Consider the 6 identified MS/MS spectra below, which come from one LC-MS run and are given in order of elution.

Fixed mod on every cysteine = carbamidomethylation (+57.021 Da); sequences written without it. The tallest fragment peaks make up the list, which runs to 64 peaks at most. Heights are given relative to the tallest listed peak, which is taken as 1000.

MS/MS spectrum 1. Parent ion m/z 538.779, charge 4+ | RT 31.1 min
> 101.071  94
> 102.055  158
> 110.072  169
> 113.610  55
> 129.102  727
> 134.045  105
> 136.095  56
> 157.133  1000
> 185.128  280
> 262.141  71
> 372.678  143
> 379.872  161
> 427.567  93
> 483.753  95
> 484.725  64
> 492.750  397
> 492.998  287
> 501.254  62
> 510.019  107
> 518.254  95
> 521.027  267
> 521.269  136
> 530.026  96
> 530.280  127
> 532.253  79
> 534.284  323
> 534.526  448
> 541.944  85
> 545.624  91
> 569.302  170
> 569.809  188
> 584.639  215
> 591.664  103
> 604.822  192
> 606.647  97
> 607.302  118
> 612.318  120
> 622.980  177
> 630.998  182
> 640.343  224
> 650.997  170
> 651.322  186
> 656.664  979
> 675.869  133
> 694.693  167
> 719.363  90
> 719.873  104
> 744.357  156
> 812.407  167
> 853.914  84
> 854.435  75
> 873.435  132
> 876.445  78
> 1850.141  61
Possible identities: {"ALTDKDASAAAHKKPEGAQKD": 0.99}
Share of listed intensity explained: 69% | Bond coverage: 13 of 20 | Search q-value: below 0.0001
Matched peaks: a2 (157.13), y19+++ (656.66), prec-NH3++++ (534.53), y19++++ (492.75), prec-H2O++++ (534.28), y19++++ isotope (493.00), b2 (185.13), y12++ (640.34), y17+++ (584.64), y11++ (604.82), y10++ isotope (569.81), b19+++ (631.00), y18+++ (622.98), y10++ (569.30), imm H (110.07), y16++ (812.41), y10+++ (379.87), imm E (102.06), y7 (744.36), y7++ (372.68), y13++ (675.87), b9 (873.44), y1 (134.05), y5 (518.25), imm Q (101.07), b16+++ (545.62), y14++ (719.36), y16+++ (541.94), y17++ (876.45), y8-H2O (854.44), y2 (262.14)

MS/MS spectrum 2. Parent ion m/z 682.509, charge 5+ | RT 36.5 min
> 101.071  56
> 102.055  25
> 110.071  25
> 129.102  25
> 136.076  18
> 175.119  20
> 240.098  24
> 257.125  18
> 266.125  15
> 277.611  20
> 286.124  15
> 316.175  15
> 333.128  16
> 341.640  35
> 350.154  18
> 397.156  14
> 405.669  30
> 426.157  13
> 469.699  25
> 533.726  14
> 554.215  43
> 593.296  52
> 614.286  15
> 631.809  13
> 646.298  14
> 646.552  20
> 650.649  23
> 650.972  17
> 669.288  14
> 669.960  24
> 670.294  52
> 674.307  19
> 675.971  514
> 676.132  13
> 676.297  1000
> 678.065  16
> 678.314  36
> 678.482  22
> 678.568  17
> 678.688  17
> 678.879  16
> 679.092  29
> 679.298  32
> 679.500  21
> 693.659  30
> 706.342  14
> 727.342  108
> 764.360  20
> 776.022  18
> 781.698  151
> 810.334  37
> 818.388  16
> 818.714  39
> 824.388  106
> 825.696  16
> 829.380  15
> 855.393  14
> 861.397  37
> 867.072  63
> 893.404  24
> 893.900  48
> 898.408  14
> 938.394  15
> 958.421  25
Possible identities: {"HQCQQQQQYTEGDKRVCLQSCDRYHR": 0.99}
Share of listed intensity explained: 30% | Bond coverage: 14 of 25 | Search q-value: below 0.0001
Matched peaks: y18+++ (781.70), y17+++ (727.34), y19+++ (824.39), y20+++ (867.07), imm Q (101.07), y13+++ (593.30), b4 (554.22), b6 (810.33), b5++ (341.64), b6++ (405.67), y16+++ (693.66), b7++ (469.70), imm H (110.07), b15++ (958.42), imm E (102.06), y15+++ (650.65), y1 (175.12), b4++ (277.61), imm Y (136.08), b5-NH3++ (333.13), b2 (266.13), b7 (938.39), y4++ (316.18), b8++ (533.73), b6-NH3++ (397.16), b3 (426.16)

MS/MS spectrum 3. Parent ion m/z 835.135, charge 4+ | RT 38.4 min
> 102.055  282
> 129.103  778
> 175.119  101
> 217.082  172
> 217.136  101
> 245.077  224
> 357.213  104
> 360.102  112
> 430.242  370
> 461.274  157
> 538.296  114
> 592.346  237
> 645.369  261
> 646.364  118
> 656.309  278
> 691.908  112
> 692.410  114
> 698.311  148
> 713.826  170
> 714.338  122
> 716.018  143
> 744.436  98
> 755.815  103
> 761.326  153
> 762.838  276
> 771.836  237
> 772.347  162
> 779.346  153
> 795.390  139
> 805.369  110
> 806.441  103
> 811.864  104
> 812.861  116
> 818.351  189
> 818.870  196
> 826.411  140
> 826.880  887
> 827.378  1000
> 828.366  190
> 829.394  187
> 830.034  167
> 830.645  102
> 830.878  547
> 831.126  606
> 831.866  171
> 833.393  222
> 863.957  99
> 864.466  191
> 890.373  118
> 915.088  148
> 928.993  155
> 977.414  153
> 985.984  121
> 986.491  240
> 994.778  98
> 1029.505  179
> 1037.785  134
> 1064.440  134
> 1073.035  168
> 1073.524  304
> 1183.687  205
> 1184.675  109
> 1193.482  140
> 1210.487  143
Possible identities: {"KVESSDDESSESSDEDNDAKPAVTAVSKPSAR": 0.99}
Share of listed intensity explained: 38% | Bond coverage: 16 of 31 | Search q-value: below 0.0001
Matched peaks: prec-NH3++++ isotope (831.13), prec-NH3++++ (830.88), y4 (430.24), imm E (102.06), y6 (645.37), y19++ isotope (986.49), y12++ (592.35), y12 (1183.69), y17++ isotope (864.47), y20++ (1029.51), y21++ (1073.04), b7 (761.33), b9 (977.41), b11 (1193.48), b10 (1064.44), y19++ (985.98), b8 (890.37), y14++ isotope (692.41), DDE internal (360.10), y14++ (691.91), b3 (357.21), y16++ (806.44), prec-H2O++++ (830.65), y1 (175.12), y17++ (863.96), y7 (744.44)

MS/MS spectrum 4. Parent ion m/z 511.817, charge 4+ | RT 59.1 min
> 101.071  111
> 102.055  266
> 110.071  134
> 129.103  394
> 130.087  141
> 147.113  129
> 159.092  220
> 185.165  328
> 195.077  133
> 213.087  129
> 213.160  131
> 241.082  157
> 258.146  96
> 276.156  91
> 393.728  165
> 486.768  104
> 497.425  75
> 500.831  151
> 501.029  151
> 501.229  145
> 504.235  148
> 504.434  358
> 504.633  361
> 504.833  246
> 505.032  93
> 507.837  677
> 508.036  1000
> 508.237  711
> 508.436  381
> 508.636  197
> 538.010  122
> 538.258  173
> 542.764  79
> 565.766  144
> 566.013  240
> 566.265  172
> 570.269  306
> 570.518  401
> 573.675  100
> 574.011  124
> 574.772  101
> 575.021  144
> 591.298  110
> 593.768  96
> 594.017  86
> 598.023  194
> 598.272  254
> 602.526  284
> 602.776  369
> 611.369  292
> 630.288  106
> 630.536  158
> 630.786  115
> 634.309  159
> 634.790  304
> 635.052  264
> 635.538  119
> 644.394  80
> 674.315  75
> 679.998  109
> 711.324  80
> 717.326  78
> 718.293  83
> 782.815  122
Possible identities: {"LVLSKNKPLVVQFQKFR": 0.90}
Share of listed intensity explained: 10% | Bond coverage: 4 of 16 | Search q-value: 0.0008
Matched peaks: a2 (185.17), y15+++ (611.37), b15+++ (575.02), b2 (213.16), y14+++ isotope (574.01), imm Q (101.07), y14+++ (573.68), y16+++ (644.39)

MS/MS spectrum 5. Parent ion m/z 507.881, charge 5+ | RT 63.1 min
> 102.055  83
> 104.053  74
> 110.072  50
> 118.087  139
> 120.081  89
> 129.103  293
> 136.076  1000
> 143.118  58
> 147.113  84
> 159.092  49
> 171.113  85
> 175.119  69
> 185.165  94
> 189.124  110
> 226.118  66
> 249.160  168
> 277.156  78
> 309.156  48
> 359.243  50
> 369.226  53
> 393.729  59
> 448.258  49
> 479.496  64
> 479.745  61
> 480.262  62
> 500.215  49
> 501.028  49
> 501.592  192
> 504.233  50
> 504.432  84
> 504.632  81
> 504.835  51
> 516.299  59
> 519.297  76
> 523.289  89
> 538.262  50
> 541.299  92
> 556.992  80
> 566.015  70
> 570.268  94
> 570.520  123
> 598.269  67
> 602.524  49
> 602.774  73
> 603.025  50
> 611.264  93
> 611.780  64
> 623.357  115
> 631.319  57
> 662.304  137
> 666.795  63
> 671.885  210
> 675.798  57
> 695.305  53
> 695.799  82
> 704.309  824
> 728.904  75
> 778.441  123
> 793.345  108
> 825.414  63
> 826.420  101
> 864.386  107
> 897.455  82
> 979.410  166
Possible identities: {"IPAGTTYYLVNPHDHQNLKIIK": 0.90}
Share of listed intensity explained: 34% | Bond coverage: 7 of 21 | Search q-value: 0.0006
Matched peaks: imm Y (136.08), y1-H2O (129.10), y11++ (671.89), y13++ (778.44), y10++ (623.36), b6 (541.30), b6-H2O (523.29), y1 (147.11), y14+++ (556.99), y13+++ (519.30), y12++ (728.90), PAG internal (226.12), imm H (110.07), y11+++ (448.26)

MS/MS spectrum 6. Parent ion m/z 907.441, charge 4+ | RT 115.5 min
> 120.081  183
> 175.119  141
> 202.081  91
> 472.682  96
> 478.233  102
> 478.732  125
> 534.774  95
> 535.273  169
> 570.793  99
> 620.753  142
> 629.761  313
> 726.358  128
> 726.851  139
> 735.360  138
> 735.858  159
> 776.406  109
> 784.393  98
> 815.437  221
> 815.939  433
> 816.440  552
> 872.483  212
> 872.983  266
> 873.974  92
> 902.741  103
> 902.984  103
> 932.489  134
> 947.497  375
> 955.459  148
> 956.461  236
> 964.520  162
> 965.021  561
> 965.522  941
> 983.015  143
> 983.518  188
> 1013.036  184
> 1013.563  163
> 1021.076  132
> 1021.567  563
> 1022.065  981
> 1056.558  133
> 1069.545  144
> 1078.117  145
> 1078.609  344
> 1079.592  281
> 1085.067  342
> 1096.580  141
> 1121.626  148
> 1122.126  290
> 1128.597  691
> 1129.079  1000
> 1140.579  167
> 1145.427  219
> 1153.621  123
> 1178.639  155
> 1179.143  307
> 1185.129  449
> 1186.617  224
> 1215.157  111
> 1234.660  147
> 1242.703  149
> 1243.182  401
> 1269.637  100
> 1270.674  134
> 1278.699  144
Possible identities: {"QQEEENEGSNILSGFAPEFLKEAFGVNM[Oxidation]QIVR": 0.90}
Share of listed intensity explained: 21% | Bond coverage: 10 of 31 | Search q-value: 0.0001
Matched peaks: y20++ (1128.60), y21++ (1185.13), y16++ (947.50), y19++ (1085.07), b10 (1145.43), y17++ isotope (983.52), imm F (120.08), y17++ (983.02), y1 (175.12), y20-CH4SO++ (1096.58), y8 (932.49), y18++ (1056.56), y6 (776.41)

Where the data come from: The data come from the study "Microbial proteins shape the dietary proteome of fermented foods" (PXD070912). The sample: material: tempeh; extract: SDS lysate, S-Trap tryptic peptides. Protein digestion was performed with trypsin. Data were collected with HCD fragmentation on Orbitrap Exploris 480.